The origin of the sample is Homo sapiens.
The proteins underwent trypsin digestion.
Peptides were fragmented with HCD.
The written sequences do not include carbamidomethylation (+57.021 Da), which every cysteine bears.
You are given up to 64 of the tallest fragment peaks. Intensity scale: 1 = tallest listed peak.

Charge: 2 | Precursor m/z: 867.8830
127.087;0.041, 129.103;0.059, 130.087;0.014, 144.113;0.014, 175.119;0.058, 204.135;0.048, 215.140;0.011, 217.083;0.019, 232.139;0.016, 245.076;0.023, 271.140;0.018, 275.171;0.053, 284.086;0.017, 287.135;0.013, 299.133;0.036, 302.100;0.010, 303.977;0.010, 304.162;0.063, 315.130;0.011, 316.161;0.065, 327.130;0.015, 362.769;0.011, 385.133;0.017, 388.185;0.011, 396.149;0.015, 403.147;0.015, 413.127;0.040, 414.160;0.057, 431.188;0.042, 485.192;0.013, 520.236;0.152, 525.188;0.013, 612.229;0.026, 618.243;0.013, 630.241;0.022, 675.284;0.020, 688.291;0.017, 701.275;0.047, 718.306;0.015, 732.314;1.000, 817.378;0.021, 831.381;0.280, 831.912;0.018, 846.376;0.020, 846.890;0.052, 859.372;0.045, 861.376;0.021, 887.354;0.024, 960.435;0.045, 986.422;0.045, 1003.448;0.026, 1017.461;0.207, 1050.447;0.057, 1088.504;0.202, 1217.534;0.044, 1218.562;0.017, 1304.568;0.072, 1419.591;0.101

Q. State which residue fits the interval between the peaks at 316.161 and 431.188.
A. The spacing of 115.027 matches aspartate (D), whose residue mass is 115.027.

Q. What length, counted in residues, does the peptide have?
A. 15 residues in total.

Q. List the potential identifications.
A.
1. [+43.0058]-SGKDSEAWVPDSEER	99%

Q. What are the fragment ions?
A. y1 at 175.12, int. SE at 217.08, y2-NH3 at 287.14, b3-NH3 at 299.13, y2 at 304.16, b3 at 316.16, int. GKDS at 388.19, int. DSEA at 403.15, b4-NH3 at 414.16, b4 at 431.19, y4 at 520.24, y5-NH3 at 618.24, b6-NH3 at 630.24, b7-NH3 at 701.28, b7 at 718.31, y6 at 732.31, y7 at 831.38, precursor-NH3 2+ at 859.37, b8-NH3 at 887.35, b9-NH3 at 986.42, b9 at 1003.45, y8 at 1017.46, y9 at 1088.50, y10 at 1217.53, y11 at 1304.57, y12 at 1419.59